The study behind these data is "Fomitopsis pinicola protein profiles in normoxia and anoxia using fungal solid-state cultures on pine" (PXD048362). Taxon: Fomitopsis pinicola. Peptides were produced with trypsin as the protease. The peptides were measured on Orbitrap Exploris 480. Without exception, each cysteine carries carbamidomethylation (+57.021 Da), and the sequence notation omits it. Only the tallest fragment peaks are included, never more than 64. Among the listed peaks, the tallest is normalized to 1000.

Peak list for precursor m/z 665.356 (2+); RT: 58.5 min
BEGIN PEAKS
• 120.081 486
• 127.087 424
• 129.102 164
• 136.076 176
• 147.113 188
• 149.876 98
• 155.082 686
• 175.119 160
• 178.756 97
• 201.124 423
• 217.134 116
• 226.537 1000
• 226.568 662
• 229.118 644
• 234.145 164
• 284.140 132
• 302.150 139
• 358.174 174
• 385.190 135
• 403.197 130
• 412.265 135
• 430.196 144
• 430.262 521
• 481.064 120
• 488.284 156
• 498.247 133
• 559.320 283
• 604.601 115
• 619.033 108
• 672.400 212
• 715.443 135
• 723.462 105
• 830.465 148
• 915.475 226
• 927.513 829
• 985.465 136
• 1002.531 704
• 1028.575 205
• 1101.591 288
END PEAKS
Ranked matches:
* VEVSNELAEAIR [0.99]
Mods: none
Molecular formula: C56H96N16O21
Calculated monoisotopic mass: 1328.6936 Da
Explained intensity: 30%
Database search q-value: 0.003
Measured neutral mass: 1328.697 Da
Labelled peaks:
| m/z | ion |
|---|---|
| 175.119 | y1 |
| 201.124 | a2 |
| 229.118 | b2 |
| 430.196 | internal-EVSN |
| 488.284 | y4 |
| 559.320 | y5 |
| 672.400 | y6 |
| 915.475 | y8 |
| 1002.531 | y9 |
| 1101.591 | y10 |